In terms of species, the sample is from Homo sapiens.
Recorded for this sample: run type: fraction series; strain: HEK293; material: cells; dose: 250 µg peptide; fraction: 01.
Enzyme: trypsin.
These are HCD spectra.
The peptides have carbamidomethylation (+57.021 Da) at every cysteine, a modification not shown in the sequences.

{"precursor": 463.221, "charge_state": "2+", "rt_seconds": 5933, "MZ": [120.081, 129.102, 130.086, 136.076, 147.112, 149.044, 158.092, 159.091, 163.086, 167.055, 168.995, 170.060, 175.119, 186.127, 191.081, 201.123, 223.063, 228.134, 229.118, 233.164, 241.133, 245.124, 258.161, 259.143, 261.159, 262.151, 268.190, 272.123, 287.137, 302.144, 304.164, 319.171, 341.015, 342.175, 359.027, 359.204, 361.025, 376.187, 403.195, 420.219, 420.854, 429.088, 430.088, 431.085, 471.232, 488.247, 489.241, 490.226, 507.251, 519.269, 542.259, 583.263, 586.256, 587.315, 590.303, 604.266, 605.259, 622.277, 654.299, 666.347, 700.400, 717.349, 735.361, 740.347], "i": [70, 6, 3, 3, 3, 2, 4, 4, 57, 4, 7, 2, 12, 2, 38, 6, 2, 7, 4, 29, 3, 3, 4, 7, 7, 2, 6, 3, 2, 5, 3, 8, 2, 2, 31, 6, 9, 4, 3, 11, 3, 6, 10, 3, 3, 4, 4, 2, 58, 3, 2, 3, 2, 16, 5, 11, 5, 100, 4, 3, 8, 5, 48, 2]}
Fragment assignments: y1 +R 175.12 | y2 +S 262.15 | y3 +G 319.17 | y4 +T 420.22 | y5 +S 507.25 | y6 +D 622.28 | y7 +L 735.36 | b1 +(carb)-F 191.08 | b2 +L 304.16 | y1-NH3 158.09 | y2-NH3 245.12 | y3-NH3 302.14 | y4-NH3 403.20 | y5-H2O 489.24 | y5-NH3 490.23 | y6-H2O 604.27 | y7-H2O 717.35 | a1 163.09 | internal-LD-CO 201.12 | internal-LD 229.12 | imm F 120.08
Plausible peptides:
- (carb)-FLDSTGSR 99%
Elemental formula: C38H60N12O15 | Backbone bonds with an ion: 7 of 7 | Protein match: eIF5-mimic protein 1 (BZW2, Q9Y6E2) | Residues: 51-58 | Taxon: Homo sapiens